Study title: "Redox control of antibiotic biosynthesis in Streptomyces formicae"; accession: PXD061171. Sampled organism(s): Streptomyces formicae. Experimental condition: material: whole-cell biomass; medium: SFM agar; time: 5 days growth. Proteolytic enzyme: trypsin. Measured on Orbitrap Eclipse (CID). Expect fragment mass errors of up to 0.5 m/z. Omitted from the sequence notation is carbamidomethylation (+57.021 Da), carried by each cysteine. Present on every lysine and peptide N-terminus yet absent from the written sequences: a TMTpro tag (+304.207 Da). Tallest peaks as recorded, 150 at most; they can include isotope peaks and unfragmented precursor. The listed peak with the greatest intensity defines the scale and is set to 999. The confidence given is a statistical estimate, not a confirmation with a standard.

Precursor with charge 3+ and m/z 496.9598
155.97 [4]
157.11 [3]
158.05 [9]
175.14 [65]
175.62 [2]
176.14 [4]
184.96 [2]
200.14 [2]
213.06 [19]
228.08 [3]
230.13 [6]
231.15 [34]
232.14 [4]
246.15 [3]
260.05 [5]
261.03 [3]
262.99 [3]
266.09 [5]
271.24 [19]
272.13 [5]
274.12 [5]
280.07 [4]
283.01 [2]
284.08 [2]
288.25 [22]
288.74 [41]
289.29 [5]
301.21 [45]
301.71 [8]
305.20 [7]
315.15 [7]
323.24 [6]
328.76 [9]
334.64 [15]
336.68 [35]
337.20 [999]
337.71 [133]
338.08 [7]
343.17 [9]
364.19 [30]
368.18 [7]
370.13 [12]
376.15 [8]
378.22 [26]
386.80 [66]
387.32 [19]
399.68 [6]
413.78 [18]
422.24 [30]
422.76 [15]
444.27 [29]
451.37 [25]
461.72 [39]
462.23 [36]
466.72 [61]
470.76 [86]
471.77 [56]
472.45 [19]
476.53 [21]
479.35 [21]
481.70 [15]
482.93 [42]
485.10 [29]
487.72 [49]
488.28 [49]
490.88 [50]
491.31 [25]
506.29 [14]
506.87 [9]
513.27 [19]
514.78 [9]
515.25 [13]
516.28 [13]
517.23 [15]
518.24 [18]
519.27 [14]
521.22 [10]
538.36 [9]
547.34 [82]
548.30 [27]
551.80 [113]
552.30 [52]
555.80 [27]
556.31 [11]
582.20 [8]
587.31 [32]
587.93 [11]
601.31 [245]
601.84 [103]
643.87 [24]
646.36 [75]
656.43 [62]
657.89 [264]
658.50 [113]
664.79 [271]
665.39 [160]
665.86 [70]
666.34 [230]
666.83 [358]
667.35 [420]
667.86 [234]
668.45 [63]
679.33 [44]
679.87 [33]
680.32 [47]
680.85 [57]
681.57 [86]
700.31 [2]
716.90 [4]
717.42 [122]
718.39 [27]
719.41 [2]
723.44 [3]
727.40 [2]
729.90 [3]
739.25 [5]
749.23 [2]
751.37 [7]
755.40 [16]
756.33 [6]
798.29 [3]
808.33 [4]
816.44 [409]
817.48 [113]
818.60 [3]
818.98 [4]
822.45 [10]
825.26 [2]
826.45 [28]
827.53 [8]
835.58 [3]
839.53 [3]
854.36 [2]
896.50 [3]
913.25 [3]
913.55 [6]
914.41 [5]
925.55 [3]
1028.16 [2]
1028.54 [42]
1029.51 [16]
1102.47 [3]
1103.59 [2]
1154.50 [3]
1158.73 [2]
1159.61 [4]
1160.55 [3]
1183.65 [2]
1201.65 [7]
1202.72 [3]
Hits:
1. RPDVAVCVLR, firm
Mods: only the fixed ones | Calculated mass: 1487.8567 Da | Precursor error: +0.6 ppm | Intensity explained: 42% | Order not shown by the fragments: P2-D3
Marked peaks: y_1 175.14; b_1(2+) 231.15; y_2 288.25; b_3(2+) 337.20; b_4(2+) 386.80; b_5(2+) 422.24; y_4 547.34; y_4 13C 548.30; b_7(2+) 551.80; b_8(2+) 601.31; y_5 646.36; b_3-NH3 656.43; b_9(2+) 657.89; y_6 717.42; y_6 13C 718.39; y_7 816.44; y_7 13C 817.48; b_5-NH3 826.45; b_5-NH3 13C 827.53; y_9 1028.54; y_9 13C 1029.51